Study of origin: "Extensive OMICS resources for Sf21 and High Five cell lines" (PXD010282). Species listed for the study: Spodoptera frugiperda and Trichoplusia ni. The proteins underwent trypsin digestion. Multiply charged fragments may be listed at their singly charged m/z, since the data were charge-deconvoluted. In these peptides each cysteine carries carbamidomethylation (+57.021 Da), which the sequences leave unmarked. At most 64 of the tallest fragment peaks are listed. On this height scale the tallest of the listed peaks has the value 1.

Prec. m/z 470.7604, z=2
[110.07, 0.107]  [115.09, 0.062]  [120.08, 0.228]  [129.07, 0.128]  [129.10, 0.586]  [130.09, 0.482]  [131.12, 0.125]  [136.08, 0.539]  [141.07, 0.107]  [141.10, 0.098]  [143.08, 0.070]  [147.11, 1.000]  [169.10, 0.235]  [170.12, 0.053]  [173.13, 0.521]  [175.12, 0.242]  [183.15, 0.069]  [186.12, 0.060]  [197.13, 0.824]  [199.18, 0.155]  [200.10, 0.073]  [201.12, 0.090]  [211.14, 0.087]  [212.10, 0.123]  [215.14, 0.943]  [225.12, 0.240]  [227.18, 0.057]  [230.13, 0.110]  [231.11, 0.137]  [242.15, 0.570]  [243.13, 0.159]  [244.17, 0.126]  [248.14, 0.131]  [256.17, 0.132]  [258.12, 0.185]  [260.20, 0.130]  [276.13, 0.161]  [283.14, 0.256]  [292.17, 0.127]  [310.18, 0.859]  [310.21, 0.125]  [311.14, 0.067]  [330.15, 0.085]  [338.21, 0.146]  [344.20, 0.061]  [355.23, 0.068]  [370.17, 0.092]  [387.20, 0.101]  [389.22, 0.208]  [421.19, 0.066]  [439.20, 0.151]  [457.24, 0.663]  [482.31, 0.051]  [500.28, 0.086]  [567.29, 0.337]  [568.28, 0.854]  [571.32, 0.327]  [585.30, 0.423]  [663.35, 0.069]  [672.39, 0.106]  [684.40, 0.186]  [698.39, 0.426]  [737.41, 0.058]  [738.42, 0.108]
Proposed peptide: ELIQFYK (prob. 99%)
Modifications: none; Intensity explained: 64%; Bonds covered: 5 of 6; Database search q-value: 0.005; Measured neutral mass: 939.506 Da; Termini: one end was not made by the enzyme
Fragment assignments: 147.11 = y1, 215.14 = a2, 310.18 = y2, 568.28 = y4-NH3, 457.24 = y3, 129.10 = y1-H2O, 242.15 = int. IQ, 136.08 = Y immonium, 130.09 = y1-NH3, 698.39 = y5, 585.30 = y4, 567.29 = y4-H2O, 283.14 = int. FY-CO, 225.12 = b2-H2O, 120.08 = F immonium, 389.22 = int. IQF, 276.13 = int. QF, 243.13 = b2, 199.18 = int. LI-CO, 439.20 = int. QFY, 338.21 = b3-H2O, 248.14 = int. QF-CO, 292.17 = y2-H2O, 355.23 = int. LIQ, 311.14 = int. FY, 227.18 = int. LI